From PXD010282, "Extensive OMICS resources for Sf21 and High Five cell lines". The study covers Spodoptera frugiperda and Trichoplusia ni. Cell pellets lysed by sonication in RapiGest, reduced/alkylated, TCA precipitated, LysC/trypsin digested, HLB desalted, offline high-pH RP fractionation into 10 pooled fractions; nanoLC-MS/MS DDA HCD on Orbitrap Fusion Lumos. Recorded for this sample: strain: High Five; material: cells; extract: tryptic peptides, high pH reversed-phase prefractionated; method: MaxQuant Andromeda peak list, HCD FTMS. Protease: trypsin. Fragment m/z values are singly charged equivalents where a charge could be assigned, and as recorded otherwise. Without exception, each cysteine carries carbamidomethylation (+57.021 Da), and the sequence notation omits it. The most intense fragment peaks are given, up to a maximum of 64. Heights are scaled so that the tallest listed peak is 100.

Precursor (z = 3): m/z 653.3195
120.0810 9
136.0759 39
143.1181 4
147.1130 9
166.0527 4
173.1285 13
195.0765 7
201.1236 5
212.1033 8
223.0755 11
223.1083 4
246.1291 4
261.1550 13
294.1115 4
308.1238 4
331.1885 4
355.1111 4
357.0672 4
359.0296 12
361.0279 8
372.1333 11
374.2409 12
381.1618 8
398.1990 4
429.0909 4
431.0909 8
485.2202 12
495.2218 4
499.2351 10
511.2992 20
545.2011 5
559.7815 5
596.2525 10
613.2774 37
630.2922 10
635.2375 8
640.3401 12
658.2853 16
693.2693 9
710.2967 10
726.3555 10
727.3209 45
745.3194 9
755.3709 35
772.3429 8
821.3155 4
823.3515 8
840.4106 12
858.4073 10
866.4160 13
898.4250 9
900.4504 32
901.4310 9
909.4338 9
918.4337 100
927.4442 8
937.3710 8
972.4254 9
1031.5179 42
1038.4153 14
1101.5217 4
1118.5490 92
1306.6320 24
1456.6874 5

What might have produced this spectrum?
  NPCLQNISLYDEHLNK (0.95)

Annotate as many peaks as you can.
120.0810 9 unknown
136.0759 39 imm(Y)
143.1181 4 unknown
147.1130 9 y1
166.0527 4 unknown
173.1285 13 internal IS-CO
195.0765 7 b2-NH3
201.1236 5 internal IS
212.1033 8 b2
223.0755 11 unknown
223.1083 4 unknown
246.1291 4 unknown
261.1550 13 y2
294.1115 4 unknown
308.1238 4 unknown
331.1885 4 unknown
355.1111 4 b3-NH3
357.0672 4 unknown
359.0296 12 unknown
361.0279 8 unknown
372.1333 11 b3
374.2409 12 y3
381.1618 8 unknown
398.1990 4 unknown
429.0909 4 unknown
431.0909 8 unknown
485.2202 12 b4
495.2218 4 internal DEHL
499.2351 10 internal PCLQ
511.2992 20 y4
545.2011 5 internal YDEH
559.7815 5 y9 2+
596.2525 10 b5-NH3
613.2774 37 b5
630.2922 10 unknown
635.2375 8 unknown
640.3401 12 y5
658.2853 16 unknown
693.2693 9 unknown
710.2967 10 b6-NH3
726.3555 10 unknown
727.3209 45 b6
745.3194 9 unknown
755.3709 35 y6
772.3429 8 unknown
821.3155 4 unknown
823.3515 8 unknown
840.4106 12 b7
858.4073 10 unknown
866.4160 13 unknown
898.4250 9 unknown
900.4504 32 unknown
901.4310 9 unknown
909.4338 9 b8-H2O
918.4337 100 y7
927.4442 8 b8
937.3710 8 unknown
972.4254 9 unknown
1031.5179 42 y8
1038.4153 14 unknown
1101.5217 4 y9-NH3
1118.5490 92 y9
1306.6320 24 unknown
1456.6874 5 unknown